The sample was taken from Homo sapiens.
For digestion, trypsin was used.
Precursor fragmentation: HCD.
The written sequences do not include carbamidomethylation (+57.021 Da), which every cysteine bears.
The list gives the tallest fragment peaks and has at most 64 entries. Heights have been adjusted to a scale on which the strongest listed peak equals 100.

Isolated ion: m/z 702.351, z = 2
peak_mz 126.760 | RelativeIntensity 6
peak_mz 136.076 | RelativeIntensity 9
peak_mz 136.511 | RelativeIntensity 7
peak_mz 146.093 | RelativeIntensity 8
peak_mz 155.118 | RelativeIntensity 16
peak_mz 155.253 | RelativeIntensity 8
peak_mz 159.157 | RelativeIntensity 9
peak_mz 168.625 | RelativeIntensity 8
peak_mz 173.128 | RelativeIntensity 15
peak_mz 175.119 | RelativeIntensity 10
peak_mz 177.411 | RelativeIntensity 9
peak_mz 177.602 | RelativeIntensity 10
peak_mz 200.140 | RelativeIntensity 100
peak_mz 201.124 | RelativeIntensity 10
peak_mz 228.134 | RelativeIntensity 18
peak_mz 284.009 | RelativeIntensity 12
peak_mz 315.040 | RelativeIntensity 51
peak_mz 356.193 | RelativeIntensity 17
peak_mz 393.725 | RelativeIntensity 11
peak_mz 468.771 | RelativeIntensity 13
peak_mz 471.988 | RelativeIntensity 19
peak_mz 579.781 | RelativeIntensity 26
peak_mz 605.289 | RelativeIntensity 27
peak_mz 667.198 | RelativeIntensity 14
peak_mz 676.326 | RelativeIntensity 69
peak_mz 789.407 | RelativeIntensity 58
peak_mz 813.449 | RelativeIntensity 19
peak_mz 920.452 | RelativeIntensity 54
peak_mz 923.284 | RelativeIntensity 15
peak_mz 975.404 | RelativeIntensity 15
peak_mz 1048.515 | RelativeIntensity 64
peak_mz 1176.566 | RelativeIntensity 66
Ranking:
#1 NIQQMLADSIN(+0.98)R (99%)
Chemical formula: C57H98N18O21S
Share of listed intensity explained: 67%
Precursor neutral mass: 1402.687 Da
Order not fixed by the main ion series: N1-I2, D8-N11
Annotated peaks: y1 (175.119), y5 (605.289), y6 (676.326), y7 (789.407), y8 (920.452), y9 (1048.515), y10 (1176.566), b2 (228.134), b3 (356.193), y10-H2O(2+) (579.781), a2 (200.140), internal SI-CO (173.128), internal SI (201.124)